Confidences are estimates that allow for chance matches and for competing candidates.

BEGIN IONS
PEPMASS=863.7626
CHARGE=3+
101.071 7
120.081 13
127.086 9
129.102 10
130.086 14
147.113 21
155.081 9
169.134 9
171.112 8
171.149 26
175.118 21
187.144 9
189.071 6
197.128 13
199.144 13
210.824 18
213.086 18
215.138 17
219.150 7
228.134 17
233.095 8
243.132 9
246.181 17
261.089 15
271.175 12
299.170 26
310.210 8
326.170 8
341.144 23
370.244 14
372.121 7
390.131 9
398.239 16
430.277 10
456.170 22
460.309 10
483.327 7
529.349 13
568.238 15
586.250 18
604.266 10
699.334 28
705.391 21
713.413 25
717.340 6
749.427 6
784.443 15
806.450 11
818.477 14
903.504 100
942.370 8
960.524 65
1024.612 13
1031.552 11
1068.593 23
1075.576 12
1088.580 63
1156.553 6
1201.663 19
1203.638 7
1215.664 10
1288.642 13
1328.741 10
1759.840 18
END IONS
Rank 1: EMELTLIPDQDTQEQIMNTIVK
Posterior probability: 0.99
Competing matches: n/a
Chemical formula: C110H185N27O40S2
Theoretical neutral mass: 2588.2714 Da
Precursor mass error: -2.1 ppm
Cleavages seen: 12 of 21
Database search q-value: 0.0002
Protein match: Uncharacterized membrane protein YvbJ (yvbJ, O32247)
Location: 314-335
Taxon: Bacillus subtilis
Measured neutral mass: 2588.266 Da
Ion assignments: 101.071: Imm-Q; 129.102: y1-H2O; 130.086: y1-NH3; 147.113: y1; 233.095: a2; 246.181: y2; 261.089: b2; 326.170: int(IPD); 341.144: int(PDQ); 372.121: b3-H2O; 390.131: b3; 456.170: int(PDQD); 460.309: y4; 586.250: b5-H2O; 604.266: b5; 699.334: b6-H2O; 705.391: y6; 717.340: b6; 818.477: y7; 1075.576: y9; 1203.638: y10; 1759.840: y15

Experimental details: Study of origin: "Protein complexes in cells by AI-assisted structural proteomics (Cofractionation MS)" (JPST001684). The specimen is from Bacillus subtilis subsp. subtilis str. 168. The sample: strain: 168. The proteins underwent trypsin digestion. The instrument used was Q Exactive.